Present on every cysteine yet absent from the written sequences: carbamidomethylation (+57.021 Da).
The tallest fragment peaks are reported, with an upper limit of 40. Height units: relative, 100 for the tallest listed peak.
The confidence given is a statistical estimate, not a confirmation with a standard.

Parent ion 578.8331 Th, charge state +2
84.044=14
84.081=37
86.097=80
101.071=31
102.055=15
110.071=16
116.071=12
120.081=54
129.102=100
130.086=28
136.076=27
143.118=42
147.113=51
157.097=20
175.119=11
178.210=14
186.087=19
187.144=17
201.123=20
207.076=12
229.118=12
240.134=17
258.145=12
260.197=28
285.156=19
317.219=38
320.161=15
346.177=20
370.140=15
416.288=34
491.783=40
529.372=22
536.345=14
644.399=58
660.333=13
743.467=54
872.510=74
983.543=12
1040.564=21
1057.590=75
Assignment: [Acetyl]-IEEVQQKIK
Confidence: very strong
Modified residues: acetylation on the N-terminus; Molecular formula: C51H89N13O17; Share of listed intensity explained: 48%
Marked peaks: 147.11 is y1, 260.20 is y2, 644.40 is y5, 743.47 is y6, 872.51 is y7, 129.10 is y1-H2O, 130.09 is y1-NH3, 983.54 is y8-H2O, 84.04 is imm(E-H2O), 84.08 is imm(K-NH3), 86.10 is imm(L/I), 101.07 is imm(Q), 102.06 is imm(E)

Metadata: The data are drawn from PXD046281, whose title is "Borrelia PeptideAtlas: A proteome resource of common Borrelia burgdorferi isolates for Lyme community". Source organism: Borreliella burgdorferi. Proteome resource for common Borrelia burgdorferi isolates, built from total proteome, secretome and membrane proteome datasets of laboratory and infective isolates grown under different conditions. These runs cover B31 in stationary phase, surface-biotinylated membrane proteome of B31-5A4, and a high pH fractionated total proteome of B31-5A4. Recorded for this sample: run type: fraction series; strain: B31-5A4; extract: total proteome, high pH reversed-phase fractionation; fraction: fraction 12.